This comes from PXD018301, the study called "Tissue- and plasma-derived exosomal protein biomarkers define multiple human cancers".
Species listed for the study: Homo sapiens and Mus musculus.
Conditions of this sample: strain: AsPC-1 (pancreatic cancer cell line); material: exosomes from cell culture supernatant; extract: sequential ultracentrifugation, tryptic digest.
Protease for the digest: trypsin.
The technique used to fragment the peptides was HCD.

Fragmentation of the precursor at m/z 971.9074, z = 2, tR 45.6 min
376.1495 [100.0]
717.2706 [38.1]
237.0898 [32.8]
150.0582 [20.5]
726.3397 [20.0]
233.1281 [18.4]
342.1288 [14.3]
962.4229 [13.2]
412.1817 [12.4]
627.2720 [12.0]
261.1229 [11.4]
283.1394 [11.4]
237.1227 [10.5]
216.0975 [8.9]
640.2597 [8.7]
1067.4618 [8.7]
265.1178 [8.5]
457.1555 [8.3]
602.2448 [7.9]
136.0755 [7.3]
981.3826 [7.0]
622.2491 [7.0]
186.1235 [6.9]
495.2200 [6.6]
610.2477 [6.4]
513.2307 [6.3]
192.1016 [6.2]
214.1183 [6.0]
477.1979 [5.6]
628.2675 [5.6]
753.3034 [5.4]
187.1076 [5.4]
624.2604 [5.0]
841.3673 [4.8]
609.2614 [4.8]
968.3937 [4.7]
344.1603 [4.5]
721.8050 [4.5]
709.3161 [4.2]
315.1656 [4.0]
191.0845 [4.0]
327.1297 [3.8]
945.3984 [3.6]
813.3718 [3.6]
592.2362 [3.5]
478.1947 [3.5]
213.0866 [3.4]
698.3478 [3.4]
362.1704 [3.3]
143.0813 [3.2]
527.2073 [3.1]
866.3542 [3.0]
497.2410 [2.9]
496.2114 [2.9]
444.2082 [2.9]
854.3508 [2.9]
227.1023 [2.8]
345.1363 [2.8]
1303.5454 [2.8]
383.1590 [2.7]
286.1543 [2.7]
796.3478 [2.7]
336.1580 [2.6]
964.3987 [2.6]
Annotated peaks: y1 +M = 150.0582 | y2 +S = 237.0898 | y3 +V = 336.1580 | y9 = 962.4229 | y12 +PED = 1303.5454 | b2 +YT = 265.1178 | b3 +P = 362.1704 | b5 +YD = 640.2597 | b7 +PE = 866.3542 | b8 +D = 981.3826 | y9-NH3 = 945.3984 | b3-H2O = 344.1603 | b5-H2O = 622.2491 | a2 = 237.1227 | internal PGQ = 283.1394 | internal TNV = 315.1656 | internal DPE = 342.1288 | internal PYD = 376.1495 | internal PGQE = 412.1817 | internal ETNV = 444.2082 | internal DPED = 457.1555 | internal TPYD = 477.1979 | internal PGQET = 513.2307 | internal PYDPE = 602.2448 | internal PEDPGQ = 624.2604 | internal PGQETN = 627.2720 | internal PYDPED = 717.2706 | Imm-Y = 136.0755
Peptide call: YTPYDPEDPGQETNVSM
Confidence: firm
PTMs: none; Chemical formula: C83H119N19O33S; Mass error: +3.3 ppm; Observed mass: 1941.800 Da; Specificity: one end was not made by the enzyme; Residues the ladder does not order: Y1-T2, Y4-D5, P6-E7, P9-N14